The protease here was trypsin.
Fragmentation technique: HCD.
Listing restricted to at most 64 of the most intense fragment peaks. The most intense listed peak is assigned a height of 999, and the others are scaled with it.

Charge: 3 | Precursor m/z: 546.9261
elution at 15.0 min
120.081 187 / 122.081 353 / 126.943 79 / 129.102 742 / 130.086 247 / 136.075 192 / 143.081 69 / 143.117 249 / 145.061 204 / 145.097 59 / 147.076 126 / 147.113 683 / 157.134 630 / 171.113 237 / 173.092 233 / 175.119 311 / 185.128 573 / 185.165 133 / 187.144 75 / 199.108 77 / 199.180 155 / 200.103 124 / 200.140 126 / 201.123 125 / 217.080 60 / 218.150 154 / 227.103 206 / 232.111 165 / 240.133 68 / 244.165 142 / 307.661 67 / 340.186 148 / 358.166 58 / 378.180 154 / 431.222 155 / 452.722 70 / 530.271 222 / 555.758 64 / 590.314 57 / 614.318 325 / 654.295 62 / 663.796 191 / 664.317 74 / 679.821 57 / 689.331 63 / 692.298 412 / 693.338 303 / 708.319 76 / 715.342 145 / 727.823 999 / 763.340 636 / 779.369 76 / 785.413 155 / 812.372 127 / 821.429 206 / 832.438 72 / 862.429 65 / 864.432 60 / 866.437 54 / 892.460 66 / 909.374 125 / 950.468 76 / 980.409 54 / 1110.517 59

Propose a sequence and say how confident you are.
IAAGSEC[+57.0215]EKFPAC[+57.0215]AK
P(correct): 0.99

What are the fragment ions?
| m/z | ion |
|---|---|
| 120.081 | immonium F |
| 129.102 | y1-H2O |
| 130.086 | y1-NH3 |
| 143.081 | internal AA |
| 145.061 | internal GS |
| 147.113 | y1 |
| 157.134 | a2 |
| 185.128 | b2 |
| 200.103 | internal AAG |
| 200.140 | y2-H2O |
| 201.123 | y2-NH3 |
| 217.080 | internal SE |
| 218.150 | y2 |
| 378.180 | y3 |
| 555.758 | y9 2+ |
| 663.796 | y11 2+ |
| 692.298 | y12 2+ |
| 693.338 | y6 |
| 727.823 | y13 2+ |
| 763.340 | y14 2+ |
| 821.429 | y7 |
| 950.468 | y8 |

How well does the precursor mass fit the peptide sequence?
The theoretical m/z is 546.9253, which gives an error of +1.4 ppm.